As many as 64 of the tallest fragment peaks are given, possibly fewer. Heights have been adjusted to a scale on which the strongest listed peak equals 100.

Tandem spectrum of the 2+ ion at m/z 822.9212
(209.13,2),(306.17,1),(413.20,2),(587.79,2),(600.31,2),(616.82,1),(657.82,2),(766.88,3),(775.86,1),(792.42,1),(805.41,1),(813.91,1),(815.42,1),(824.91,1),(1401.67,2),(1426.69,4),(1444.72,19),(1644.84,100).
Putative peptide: LSPDSLEFRPC[Carbamidomethyl]VPK
Estimated confidence: probable
Modifications: carbamidomethylation on C11 | Formula: C73H117N19O22S | Precursor mass error: -3.8 ppm | Matched intensity: 90% | From protein: CBM6 domain-containing protein (Amuc_1437, B2UKY6) | Position in protein: 419-432 | Protein's organism: Akkermansia muciniphila | Order not fixed by the main ion series: L1-S2, P3-D4, S5-R9, P10-V12, P13-K14
Peaks accounted for:
  600.31 y5
  616.82 y10^2
  1444.72 y12
  413.20 b4
  1401.67 b12
  1426.69 y12-H2O
  813.91 precursor-H2O^2
  1644.84 precursor

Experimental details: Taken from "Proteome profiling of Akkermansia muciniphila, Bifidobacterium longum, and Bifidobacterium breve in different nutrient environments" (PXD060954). Sample origin: Akkermansia muciniphila ATCC BAA-835. Experimental condition: strain: ATCC BAA-835; treatment: monoculture; medium: BHI base medium; material: cell pellet; time: 24 h. Proteins were digested with trypsin. Instrument: timsTOF Pro.